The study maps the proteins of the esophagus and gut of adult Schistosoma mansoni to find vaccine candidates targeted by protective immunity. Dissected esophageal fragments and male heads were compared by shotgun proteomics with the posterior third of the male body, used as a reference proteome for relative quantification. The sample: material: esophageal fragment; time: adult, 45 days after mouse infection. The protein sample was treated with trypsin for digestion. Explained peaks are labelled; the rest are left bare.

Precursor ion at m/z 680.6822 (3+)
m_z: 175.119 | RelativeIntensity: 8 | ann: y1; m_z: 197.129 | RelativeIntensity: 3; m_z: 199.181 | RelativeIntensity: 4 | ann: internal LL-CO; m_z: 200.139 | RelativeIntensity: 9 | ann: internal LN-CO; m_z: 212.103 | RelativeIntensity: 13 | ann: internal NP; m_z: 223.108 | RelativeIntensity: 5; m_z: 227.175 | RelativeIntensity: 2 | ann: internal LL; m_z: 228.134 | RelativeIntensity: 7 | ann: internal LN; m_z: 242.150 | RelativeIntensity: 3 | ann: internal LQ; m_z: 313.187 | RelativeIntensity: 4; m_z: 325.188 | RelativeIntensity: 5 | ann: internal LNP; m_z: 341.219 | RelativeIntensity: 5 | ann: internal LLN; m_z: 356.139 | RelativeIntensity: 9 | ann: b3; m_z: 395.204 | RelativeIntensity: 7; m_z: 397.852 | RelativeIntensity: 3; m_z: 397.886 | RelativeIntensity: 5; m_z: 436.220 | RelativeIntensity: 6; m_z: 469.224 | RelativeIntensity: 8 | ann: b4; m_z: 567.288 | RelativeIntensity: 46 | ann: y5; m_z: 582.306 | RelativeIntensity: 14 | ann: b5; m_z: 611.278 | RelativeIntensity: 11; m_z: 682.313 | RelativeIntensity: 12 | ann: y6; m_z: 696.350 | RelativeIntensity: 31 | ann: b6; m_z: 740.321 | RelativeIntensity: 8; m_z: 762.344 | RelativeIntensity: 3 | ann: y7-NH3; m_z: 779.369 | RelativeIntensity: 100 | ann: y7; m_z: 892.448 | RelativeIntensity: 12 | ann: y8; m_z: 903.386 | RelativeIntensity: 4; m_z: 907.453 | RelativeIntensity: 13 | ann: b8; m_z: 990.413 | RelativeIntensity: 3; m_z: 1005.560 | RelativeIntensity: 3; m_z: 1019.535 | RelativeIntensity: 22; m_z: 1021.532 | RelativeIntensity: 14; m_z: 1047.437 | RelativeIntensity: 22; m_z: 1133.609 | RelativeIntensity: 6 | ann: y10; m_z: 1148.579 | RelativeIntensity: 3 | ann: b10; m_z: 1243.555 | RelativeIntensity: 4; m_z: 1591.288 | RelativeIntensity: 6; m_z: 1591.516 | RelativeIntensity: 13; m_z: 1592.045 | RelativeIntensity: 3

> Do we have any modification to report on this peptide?
Yes, specifically deamidation on N13.

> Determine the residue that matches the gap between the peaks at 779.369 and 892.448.
A gap of 113.079 fits leucine or isoleucine (L/I), residue mass 113.084.

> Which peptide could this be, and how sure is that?
SMHLLNPNLQIPN(+0.98)GYATR (confidence 99%)

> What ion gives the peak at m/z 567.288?
m/z 567.288, ion y5, the last 5 residues (GYATR), charge 1+.